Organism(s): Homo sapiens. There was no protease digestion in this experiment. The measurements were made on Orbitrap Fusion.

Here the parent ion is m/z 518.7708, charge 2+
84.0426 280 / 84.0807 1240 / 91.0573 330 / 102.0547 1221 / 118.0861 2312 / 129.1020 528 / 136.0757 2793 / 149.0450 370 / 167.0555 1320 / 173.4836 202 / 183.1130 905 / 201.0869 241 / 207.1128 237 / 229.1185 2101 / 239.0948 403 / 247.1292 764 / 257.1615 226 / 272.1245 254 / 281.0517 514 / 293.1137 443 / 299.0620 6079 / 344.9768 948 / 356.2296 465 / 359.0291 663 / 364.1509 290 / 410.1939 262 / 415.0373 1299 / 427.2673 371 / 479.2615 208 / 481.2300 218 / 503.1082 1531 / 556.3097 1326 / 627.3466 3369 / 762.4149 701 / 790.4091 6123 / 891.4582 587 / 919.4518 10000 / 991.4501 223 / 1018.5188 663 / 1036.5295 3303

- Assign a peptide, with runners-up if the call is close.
  KQVAEAYEV
Assignment confidence: 99%

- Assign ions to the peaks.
  919.4518 b8
790.4091 b7
627.3466 b6
1036.5295 precursor
136.0757 Y immonium
118.0861 y1
229.1185 y2-H2O
556.3097 b5
84.0807 K-NH3 immonium
102.0547 E immonium
247.1292 y2
762.4149 a7
891.4582 a8
356.2296 b3
293.1137 internal YE
427.2673 b4
364.1509 internal EAY
410.1939 y3
272.1245 internal AEA
201.0869 internal AE
257.1615 b2
481.2300 y4

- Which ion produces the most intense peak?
  The peak at m/z 919.4518 comes from b8, that is, the first 8 residues (KQVAEAYE), charge 1+.